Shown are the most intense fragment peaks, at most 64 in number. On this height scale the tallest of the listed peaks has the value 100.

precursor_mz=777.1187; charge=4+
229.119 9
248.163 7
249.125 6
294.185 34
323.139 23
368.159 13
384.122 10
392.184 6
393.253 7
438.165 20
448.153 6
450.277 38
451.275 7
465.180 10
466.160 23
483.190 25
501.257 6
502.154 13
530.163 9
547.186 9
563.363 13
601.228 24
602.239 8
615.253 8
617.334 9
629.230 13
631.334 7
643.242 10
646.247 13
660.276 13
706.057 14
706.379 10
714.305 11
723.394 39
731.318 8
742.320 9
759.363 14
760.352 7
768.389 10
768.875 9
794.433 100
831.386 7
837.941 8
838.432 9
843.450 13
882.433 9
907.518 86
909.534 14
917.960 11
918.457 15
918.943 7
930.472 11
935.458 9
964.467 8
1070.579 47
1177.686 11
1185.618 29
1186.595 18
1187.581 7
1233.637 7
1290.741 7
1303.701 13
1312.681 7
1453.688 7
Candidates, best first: {"DIYYNNMEEVC(+57.02)GGEKPYLSPDILEEK": "high"}
Calculated monoisotopic mass: 3104.3995 Da; Error: +14.9 ppm; Bond coverage: 7 of 25; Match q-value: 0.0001; Protein: Atlastin-3 (ATL3, Q6DD88); Precursor neutral mass: 3104.446 Da; Order not fixed by the main ion series: D1-I2, Y4-V10, G12-K15, P16-L18, P20-K26
Matched peaks:
229.119 9 b2
248.163 7 ?
249.125 6 ?
294.185 34 ?
323.139 23 ?
368.159 13 ?
384.122 10 ?
392.184 6 b3
393.253 7 ?
438.165 20 ?
448.153 6 ?
450.277 38 ?
451.275 7 ?
465.180 10 ?
466.160 23 ?
483.190 25 ?
501.257 6 y4-NH3
502.154 13 ?
530.163 9 ?
547.186 9 ?
563.363 13 ?
601.228 24 ?
602.239 8 ?
615.253 8 ?
617.334 9 ?
629.230 13 ?
631.334 7 ?
643.242 10 ?
646.247 13 ?
660.276 13 ?
706.057 14 ?
706.379 10 ?
714.305 11 ?
723.394 39 ?
731.318 8 ?
742.320 9 ?
759.363 14 ?
760.352 7 ?
768.389 10 ?
768.875 9 ?
794.433 100 ?
831.386 7 ?
837.941 8 y15++
838.432 9 ?
843.450 13 y7
882.433 9 ?
907.518 86 ?
909.534 14 ?
917.960 11 y16++
918.457 15 y16++ isotope
918.943 7 ?
930.472 11 y8
935.458 9 ?
964.467 8 ?
1070.579 47 ?
1177.686 11 ?
1185.618 29 ?
1186.595 18 ?
1187.581 7 ?
1233.637 7 ?
1290.741 7 ?
1303.701 13 y11
1312.681 7 ?
1453.688 7 ?

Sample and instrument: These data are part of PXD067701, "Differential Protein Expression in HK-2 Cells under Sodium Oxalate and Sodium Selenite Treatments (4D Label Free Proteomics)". This one is from Homo sapiens. Sample conditions: strain: HK-2; material: cells; treatment: sodium oxalate. Digested with trypsin. Instrument: Q Exactive (fragmentation by HCD).